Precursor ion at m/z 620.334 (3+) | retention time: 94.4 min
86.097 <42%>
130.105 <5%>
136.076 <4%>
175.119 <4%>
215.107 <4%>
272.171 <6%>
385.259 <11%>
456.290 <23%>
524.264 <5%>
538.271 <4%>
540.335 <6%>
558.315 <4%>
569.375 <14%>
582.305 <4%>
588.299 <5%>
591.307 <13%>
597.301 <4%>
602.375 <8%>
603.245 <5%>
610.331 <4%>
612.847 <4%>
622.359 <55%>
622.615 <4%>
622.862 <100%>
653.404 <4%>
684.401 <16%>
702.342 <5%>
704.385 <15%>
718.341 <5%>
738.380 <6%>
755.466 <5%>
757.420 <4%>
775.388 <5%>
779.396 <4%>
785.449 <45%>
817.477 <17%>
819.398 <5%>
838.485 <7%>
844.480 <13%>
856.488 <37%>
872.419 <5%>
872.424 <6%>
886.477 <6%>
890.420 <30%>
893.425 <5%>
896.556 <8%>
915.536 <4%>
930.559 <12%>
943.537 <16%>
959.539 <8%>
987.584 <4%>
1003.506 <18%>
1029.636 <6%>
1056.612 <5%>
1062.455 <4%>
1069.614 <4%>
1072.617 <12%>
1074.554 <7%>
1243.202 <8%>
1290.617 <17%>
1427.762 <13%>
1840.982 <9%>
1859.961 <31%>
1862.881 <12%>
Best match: VPDGYSVTAIATDLAIPR (0.99)
Modified residues: none
Elemental formula: C83H135N21O27
Matched intensity: 38%
Cleavages seen: 11 of 17
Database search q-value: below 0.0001
From protein: Sorbosone dehydrogenase family protein (IM720_18140, A0A7M2J0W5)
Residues: 61-78
Peak assignments: 175.12 -> y1, 272.17 -> y2, 385.26 -> y3, 456.29 -> y4, 569.38 -> y5, 684.40 -> y6, 785.45 -> y7, 856.49 -> y8, 718.34 -> b7, 819.40 -> b8, 890.42 -> b9, 1003.51 -> b10, 1074.55 -> b11, 1290.62 -> b13, 838.49 -> y8-18, 872.42 -> b9-18, 86.10 -> Imm-L/I, 136.08 -> Imm-Y

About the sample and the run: Species of origin: Pseudomonas fluorescens. Sample details: material: cells; medium: BHI broth; time: 24 h growth; extract: whole-cell lysate, tryptic digest. Digestion: trypsin. Instrument | TripleTOF 6600.